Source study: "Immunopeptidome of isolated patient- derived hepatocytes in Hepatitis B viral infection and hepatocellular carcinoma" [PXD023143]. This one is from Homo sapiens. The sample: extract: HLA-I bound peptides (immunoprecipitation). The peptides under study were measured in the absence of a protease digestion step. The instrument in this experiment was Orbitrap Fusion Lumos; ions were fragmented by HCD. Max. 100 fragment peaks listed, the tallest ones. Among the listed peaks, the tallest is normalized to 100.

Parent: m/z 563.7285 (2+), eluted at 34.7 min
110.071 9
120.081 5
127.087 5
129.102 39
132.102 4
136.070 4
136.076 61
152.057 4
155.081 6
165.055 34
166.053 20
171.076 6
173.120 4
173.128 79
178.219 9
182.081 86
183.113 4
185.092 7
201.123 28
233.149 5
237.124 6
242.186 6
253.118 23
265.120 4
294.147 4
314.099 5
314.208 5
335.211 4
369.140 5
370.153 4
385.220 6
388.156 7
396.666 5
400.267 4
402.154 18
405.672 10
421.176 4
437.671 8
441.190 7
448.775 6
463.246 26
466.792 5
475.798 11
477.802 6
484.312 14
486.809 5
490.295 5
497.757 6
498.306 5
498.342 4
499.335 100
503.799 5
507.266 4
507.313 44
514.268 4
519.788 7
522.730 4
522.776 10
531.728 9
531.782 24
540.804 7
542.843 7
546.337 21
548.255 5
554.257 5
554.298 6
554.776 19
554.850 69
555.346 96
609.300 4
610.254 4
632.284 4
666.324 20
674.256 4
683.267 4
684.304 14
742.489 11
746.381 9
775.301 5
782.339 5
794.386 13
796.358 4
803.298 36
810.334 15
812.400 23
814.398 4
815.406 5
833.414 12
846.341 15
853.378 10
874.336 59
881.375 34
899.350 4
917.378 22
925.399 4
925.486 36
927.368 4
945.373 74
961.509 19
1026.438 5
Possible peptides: {"(pyro)-QSDM(ox)GREAAY": "99%"}
PTMs: cyclisation to pyroglutamate on the N-terminus and oxidation on M4; Matched intensity: 33%; Bond coverage: 7 of 9; Source protein: Transmembrane protein 160 (TMEM160, Q9NX00); Observed mass: 1125.442 Da; Residues whose order the peaks leave open: Q1-D3
Assignments: 136.076 (imm(Y)) | 171.076 (a2) | 182.081 (y1) | 253.118 (y2) | 314.099 (b3) | 402.154 (b7^2) | 437.671 (b8^2) | 531.728 (parent-CH4SO^2) | 609.300 (y5) | 610.254 (b6-CH4SO) | 666.324 (y6) | 674.256 (b6) | 775.301 (a7) | 803.298 (b7) | 810.334 (b8-CH4SO) | 846.341 (a8) | 874.336 (b8) | 881.375 (b9-CH4SO) | 917.378 (a9) | 927.368 (b9-H2O) | 945.373 (b9)